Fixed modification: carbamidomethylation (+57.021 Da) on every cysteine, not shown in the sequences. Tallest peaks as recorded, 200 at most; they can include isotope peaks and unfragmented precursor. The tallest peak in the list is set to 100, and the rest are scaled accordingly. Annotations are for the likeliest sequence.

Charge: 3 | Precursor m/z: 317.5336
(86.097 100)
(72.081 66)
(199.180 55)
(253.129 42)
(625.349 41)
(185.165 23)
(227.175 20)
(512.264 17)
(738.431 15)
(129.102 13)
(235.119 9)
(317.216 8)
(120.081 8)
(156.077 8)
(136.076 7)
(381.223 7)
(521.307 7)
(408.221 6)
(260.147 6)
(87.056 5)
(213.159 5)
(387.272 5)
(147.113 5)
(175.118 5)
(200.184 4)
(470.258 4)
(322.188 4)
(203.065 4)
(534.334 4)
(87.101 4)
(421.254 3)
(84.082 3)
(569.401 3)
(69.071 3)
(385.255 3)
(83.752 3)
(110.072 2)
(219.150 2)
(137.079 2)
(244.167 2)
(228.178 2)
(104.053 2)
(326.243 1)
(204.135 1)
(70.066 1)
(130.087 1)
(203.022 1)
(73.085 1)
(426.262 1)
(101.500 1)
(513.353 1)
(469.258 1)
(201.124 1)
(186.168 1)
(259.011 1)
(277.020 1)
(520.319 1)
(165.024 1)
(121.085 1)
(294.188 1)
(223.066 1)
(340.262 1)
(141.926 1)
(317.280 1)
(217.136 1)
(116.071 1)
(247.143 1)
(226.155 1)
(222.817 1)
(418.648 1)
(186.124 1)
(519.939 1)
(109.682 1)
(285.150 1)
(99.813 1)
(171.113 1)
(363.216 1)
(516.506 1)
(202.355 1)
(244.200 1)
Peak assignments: 156.077 [y1] | 253.129 [y2] | 381.223 [y3] | 512.264 [y4] | 625.349 [y5] | 738.431 [y6] | 426.262 [y7++] | 213.159 [b2] | 326.243 [b3] | 235.119 [y2-H2O] | 363.216 [y3-H2O] | 185.165 [a2] | 199.180 [internal-II-CO] | 226.155 [internal-KP] | 227.175 [internal-II] | 70.066 [imm(P)] | 72.081 [imm(V)] | 84.082 [imm(K-NH3)] | 86.097 [imm(L/I)] | 104.053 [imm(M)] | 110.072 [imm(H)] | 73.085 [imm(V) iso1] | 87.101 [imm(L/I) iso1] | 186.168 [a2 iso1] | 200.184 [internal-II-CO iso1] | 228.178 [internal-II iso1]
Call: VIILMKPH, 99%
Calculated mass: 949.5783 Da | Precursor mass error: +0.7 ppm | Order not fixed by the main ion series: none

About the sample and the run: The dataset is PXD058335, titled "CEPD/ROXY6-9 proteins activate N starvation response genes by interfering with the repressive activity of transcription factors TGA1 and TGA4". Sample species: Arabidopsis thaliana. The sample: strain: Col-0; material: root; treatment: biotin 150 µM, 1 h; extract: streptavidin pull-down of biotinylated proteins. The peptides come from proteins digested with trypsin. The experiment used Q Exactive HF as its mass spectrometer. Fragment m/z values are singly charged equivalents where a charge could be assigned, and as recorded otherwise.